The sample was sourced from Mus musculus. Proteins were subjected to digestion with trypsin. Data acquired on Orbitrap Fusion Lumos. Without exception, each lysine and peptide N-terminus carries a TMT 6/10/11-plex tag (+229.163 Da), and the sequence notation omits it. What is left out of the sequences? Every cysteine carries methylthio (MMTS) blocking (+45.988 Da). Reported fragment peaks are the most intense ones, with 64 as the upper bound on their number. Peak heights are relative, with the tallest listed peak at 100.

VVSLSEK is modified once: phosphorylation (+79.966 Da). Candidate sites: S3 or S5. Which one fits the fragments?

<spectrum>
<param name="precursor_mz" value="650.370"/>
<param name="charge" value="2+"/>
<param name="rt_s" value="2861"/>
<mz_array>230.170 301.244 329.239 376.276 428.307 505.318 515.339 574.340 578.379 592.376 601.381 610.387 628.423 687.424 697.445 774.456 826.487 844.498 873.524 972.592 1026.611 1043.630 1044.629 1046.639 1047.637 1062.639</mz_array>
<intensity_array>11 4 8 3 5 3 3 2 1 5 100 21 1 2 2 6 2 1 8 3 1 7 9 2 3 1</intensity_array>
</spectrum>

Localized to S5: VVSLS(ph)EK. There is a fit between b3 at 515.339 and b4 at 628.423 and S5, and none between b3 at 515.339 and b4 at 628.423 and S3.

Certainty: 99%
Peak labels: y1 = 376.276, y2 = 505.318, b1 = 329.239, b2 = 428.307, b3 = 515.339, b4 = 628.423, y3-H3PO4 = 574.340, y4-H3PO4 = 687.424, y5-H3PO4 = 774.456, y6-H3PO4 = 873.524, b5-H3PO4 = 697.445, b6-H3PO4 = 826.487, a1 = 301.244, precursor-H3PO4²⁺ = 601.381, cleaved tag = 230.170